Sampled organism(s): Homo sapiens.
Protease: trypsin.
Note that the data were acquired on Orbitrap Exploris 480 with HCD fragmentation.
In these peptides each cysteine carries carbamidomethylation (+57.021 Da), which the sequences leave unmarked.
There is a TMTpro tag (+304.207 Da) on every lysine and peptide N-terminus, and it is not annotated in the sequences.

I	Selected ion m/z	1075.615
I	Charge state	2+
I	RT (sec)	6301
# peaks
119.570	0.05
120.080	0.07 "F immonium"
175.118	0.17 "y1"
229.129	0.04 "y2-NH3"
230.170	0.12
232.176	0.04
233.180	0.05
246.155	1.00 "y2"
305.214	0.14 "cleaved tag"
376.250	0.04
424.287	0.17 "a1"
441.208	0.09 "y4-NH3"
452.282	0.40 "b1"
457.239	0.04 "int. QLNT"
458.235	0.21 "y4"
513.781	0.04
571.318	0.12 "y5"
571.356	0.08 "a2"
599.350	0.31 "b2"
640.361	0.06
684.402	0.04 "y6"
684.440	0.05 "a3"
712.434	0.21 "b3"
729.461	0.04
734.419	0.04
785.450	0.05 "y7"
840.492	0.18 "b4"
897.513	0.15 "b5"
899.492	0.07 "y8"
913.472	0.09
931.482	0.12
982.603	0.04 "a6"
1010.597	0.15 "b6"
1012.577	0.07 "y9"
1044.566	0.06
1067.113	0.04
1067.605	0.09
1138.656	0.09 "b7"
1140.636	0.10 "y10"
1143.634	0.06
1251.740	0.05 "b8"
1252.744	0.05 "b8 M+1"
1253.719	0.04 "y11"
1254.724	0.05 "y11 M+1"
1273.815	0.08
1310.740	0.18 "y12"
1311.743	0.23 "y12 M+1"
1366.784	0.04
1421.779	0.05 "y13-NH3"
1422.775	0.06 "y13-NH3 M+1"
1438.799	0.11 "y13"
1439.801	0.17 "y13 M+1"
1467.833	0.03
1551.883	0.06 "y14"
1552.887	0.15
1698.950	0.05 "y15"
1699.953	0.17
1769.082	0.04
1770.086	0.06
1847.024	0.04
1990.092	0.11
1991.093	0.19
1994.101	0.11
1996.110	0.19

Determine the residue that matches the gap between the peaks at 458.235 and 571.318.
Gap 113.083: leucine or isoleucine (L/I), residue mass 113.084.

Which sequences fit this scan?
FFLQGIQLNTILPDAR, 99%

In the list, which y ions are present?
y1, y2, y4, y5, y6, y7, y8, y9, y10, y11, y12, y13, y14 and y15.

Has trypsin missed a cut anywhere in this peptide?
Missed sites: 0.

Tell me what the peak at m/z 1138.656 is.
The annotation at m/z 1138.656 is b7, which stands for the first 7 residues (FFLQGIQ), charge 1+.

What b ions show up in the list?
b1, b2, b3, b4, b5, b6, b7 and b8.